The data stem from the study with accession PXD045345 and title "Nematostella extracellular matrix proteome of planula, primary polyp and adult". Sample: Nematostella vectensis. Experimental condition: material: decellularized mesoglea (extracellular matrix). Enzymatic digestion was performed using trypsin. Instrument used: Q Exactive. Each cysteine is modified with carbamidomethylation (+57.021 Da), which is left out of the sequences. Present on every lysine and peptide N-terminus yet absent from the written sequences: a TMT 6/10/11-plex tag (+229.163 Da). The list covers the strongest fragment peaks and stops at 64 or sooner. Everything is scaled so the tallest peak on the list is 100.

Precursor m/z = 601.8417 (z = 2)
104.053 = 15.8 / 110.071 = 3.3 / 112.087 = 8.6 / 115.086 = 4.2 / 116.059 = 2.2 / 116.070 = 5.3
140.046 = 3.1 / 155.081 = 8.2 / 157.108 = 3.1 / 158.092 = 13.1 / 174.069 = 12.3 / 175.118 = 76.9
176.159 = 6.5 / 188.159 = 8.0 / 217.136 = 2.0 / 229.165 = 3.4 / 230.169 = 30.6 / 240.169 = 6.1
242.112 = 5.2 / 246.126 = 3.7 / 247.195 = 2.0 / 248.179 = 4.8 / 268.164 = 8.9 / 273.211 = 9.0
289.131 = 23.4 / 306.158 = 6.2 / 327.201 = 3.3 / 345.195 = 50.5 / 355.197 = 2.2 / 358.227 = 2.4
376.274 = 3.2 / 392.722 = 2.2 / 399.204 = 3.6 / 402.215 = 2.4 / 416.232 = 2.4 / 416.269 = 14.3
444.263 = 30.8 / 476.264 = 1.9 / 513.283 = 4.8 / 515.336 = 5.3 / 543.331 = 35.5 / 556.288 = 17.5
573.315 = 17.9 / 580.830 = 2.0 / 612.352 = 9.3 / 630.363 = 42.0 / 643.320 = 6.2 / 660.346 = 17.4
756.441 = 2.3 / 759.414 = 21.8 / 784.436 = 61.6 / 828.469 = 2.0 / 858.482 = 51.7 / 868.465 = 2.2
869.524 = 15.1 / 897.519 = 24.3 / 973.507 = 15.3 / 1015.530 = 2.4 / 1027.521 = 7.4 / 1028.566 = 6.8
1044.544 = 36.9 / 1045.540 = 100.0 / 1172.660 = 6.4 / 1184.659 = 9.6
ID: DVVSPGIMR
How sure: 99%
Close rivals: none
Calculated monoisotopic mass: 1201.6692 Da
Explained intensity: 70%
Backbone bonds with an ion: 8 of 8
Measured neutral mass: 1201.669 Da
Stretches of unproven order: none
Peak labels: 104.053: M immonium, 112.087: R-17 immonium, 155.081: int. PG, 157.108: y1-18, 158.092: y1-17, 175.118: y1, 230.169: tag ion, 242.112: int. SPG, 268.164: int. PGI, 289.131: y2-17, 306.158: y2, 345.195: b1, 355.197: int. SPGI, 399.204: int. PGIM, 402.215: y3-17, 416.269: a2, 444.263: b2, 476.264: y4, 515.336: a3, 543.331: b3, 556.288: y5-17, 573.315: y5, 612.352: b4-18, 630.363: b4, 643.320: y6-17, 660.346: y6, 756.441: a6, 759.414: y7, 784.436: b6, 858.482: y8, 869.524: a7, 897.519: b7, 1028.566: b8